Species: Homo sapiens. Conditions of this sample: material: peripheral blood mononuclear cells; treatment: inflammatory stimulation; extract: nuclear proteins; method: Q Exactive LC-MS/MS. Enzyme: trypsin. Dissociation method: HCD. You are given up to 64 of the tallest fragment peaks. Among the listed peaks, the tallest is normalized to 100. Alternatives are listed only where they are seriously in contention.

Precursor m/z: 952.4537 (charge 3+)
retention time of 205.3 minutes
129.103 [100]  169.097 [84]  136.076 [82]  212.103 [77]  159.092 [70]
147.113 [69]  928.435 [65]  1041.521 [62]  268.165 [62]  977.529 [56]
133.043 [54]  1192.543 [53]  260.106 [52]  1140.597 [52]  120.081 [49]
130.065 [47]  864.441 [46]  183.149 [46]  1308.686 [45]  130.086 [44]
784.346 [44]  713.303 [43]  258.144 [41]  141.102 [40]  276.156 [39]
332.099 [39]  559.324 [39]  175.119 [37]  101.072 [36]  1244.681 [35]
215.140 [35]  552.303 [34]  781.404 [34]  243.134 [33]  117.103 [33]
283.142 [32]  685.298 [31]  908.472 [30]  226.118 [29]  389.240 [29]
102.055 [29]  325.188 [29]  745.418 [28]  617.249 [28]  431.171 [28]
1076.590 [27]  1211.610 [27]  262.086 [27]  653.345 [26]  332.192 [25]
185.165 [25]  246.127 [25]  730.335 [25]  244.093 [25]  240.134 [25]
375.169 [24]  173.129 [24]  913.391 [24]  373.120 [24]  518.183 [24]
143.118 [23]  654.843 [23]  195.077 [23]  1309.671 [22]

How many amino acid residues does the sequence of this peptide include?
It contains 24 residues.

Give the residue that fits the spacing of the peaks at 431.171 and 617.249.
It works out to 186.078, which fits tryptophan (W) (residue mass 186.079).

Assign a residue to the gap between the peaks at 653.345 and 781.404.
Taking the difference yields 128.059, in agreement with glutamine (Q), residue mass 128.059.

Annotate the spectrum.
147.113 y1
276.156 y2
389.240 y3
552.303 y4
653.345 y5
781.404 y6
928.435 y7
1041.521 y8
1140.597 y9
1308.686 y11
654.843 y11^2
260.106 b2
431.171 b4
617.249 b5
730.335 b6
129.103 y1-H2O
130.086 y1-NH3
258.144 y2-H2O
864.441 y7-CH4SO
977.529 y8-CH4SO
1244.681 y11-CH4SO
713.303 b6-NH3
784.346 b7-NH3
913.391 b8-NH3
268.165 int(PAV)
283.142 int(NPA)
332.099 int(C(+57.02)GN)
375.169 int(TC(+57.02)L)
518.183 int(C(+57.02)GNW)
101.072 imm. Q
102.055 imm. E
133.043 imm. C(cam)
136.076 imm. Y
159.092 imm. W

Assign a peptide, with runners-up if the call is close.
1. VC(+57.02)GNWLAETC(+57.02)LENPAVIM(+15.99)QTYLEK (confidence 99%)